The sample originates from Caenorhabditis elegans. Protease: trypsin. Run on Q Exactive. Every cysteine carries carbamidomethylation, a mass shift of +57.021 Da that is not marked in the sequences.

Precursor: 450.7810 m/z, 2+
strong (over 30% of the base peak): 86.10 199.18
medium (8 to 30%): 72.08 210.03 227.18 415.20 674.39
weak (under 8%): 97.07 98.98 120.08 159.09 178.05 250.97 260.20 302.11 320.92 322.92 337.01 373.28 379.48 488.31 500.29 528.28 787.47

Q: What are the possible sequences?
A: IIWDLIK (high)

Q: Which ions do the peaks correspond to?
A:
260.20	y2
373.28	y3
488.31	y4
674.39	y5
787.47	y6
227.18	b2
528.28	b4
199.18	a2
500.29	a4
302.11	int WD
415.20	int IWD
86.10	L/I immonium
159.09	W immonium

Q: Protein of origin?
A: Isocitrate dehydrogenase [NADP] (idh-1, H9G2T4), residues 45 to 51.

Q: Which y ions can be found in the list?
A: y2, y3, y4, y5 and y6.

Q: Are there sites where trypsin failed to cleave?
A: There are none.

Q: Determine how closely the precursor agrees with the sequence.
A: Calculated m/z 450.7813 implies an error of -0.7 ppm.